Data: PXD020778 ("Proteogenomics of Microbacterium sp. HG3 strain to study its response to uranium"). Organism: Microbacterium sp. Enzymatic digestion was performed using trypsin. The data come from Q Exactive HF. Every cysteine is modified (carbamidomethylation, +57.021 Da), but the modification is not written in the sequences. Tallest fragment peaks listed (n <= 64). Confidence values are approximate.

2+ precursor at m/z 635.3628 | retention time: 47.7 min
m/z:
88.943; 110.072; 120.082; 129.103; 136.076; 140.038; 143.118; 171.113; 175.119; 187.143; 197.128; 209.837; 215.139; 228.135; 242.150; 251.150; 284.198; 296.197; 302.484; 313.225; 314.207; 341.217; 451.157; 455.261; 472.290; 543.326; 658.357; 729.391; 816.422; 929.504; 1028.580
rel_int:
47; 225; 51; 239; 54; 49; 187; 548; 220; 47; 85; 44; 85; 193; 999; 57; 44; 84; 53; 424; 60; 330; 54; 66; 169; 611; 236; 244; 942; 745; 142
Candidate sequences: {"LGAVLSADAPTVR": "almost certain"}
Chemical formula: C55H96N16O18 | Monoisotopic mass: 1268.7089 Da | Bonds covered: 9 of 12 | Neutral mass: 1268.711 Da | Order taken from the database: L1-G2, P10-V12
Labelled peaks:
ion	m/z
y_1	175.119
y_4	472.290
y_5	543.326
y_6	658.357
y_7	729.391
y_8	816.422
y_9	929.504
y_10	1028.580
b_2	171.113
b_3	242.150
b_4	341.217
y_4-NH3	455.261
a_2	143.118
a_4	313.225
internal-GAV	228.135
internal-AVL	284.198